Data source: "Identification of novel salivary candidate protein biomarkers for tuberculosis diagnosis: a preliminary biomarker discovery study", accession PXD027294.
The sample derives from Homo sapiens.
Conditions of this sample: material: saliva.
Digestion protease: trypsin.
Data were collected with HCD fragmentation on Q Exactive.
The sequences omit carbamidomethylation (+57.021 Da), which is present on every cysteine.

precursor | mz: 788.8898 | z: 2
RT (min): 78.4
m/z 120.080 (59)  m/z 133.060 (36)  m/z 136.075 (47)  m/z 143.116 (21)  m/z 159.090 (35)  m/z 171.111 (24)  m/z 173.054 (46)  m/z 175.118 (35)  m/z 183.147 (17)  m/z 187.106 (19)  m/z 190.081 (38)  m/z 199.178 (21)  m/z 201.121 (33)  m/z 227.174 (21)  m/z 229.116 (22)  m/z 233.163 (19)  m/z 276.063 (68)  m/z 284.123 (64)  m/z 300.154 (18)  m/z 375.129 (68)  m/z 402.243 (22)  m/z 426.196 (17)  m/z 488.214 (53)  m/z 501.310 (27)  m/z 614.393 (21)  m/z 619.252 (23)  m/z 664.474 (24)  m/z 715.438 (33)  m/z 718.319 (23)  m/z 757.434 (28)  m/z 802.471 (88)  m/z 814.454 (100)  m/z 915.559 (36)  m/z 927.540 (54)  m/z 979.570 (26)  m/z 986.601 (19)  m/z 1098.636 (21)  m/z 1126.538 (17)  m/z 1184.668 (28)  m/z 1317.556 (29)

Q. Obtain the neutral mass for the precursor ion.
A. Using (m/z − 1.00728) × 2, the mass is 1575.765 Da.

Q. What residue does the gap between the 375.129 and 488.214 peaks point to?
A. Taking the difference yields 113.085, in agreement with leucine or isoleucine (L/I), residue mass 113.084.

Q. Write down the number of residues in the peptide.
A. Length: 15 residues.

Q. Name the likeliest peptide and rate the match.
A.
1) DCVLMVEGSGLLLGN (99%)

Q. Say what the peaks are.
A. 133.060 (y1); 173.054 (y2-NH3); 190.081 (y2); 276.063 (b2); 375.129 (b3); 488.214 (b4); 619.252 (b5); 718.319 (b6)

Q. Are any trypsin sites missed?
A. None were missed.

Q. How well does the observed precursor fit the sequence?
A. Since the calculated m/z is 788.8891, the error works out to +0.9 ppm.